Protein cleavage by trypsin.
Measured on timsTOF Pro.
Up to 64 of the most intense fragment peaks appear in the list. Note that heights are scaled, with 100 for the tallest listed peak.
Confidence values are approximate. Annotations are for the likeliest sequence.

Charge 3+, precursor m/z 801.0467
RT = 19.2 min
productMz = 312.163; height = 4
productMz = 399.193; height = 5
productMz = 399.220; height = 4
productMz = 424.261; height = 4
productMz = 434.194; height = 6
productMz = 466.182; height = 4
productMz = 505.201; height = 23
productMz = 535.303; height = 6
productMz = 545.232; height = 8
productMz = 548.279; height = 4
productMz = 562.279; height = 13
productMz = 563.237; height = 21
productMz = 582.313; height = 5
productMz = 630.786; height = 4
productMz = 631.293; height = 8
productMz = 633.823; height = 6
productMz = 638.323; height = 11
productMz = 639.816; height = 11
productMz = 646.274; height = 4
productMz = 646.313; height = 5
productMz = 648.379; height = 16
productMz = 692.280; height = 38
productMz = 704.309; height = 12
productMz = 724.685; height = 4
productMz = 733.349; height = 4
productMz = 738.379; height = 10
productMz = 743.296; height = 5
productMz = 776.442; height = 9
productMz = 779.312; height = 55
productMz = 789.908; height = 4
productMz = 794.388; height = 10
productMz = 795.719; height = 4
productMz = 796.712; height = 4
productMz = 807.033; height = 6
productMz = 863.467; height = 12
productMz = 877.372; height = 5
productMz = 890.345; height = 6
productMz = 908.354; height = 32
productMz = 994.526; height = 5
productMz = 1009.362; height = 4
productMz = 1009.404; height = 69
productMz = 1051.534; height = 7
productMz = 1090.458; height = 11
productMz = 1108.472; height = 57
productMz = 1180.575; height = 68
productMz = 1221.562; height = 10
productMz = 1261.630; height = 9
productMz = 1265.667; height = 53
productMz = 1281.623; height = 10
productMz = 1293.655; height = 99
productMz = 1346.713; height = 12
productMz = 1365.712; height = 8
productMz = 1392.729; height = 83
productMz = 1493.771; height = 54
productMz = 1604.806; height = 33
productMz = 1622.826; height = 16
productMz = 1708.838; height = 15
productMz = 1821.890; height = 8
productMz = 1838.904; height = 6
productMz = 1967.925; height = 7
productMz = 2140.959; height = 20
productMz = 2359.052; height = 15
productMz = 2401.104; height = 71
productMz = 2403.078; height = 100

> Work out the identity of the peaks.
434.194  y4
563.237  y5
692.280  y6
779.312  y7
908.354  y8
1009.404  y9
505.201  y9++
1108.472  y10
1221.562  y11
704.309  y13++
877.372  y16++
535.303  b5
648.379  b6
776.442  b7
863.467  b8
994.526  b9
562.279  b10++
1180.575  b11
1293.655  b12
1392.729  b13
1493.771  b14
1622.826  b15
1838.904  b17
1967.925  b18
545.232  y5-H2O
890.345  y8-H2O
1090.458  y10-H2O
630.786  y12-H2O++
638.323  b12-H2O++
738.379  b14-H2O++
1604.806  b15-H2O
1821.890  b17-NH3
1265.667  a12
2401.104  p
399.220  internal EGIV

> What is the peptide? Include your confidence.
LVHNALQSMEGIVTESEEGDSR (prob. 99%)

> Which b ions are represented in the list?
b5, b6, b7, b8, b9, b10, b11, b12, b13, b14, b15, b17 and b18.

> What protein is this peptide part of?
KH domain-containing protein (CXT95_09190, A0A2N8HZ16), residues 119 to 140.

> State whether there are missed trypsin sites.
Missed sites: 0.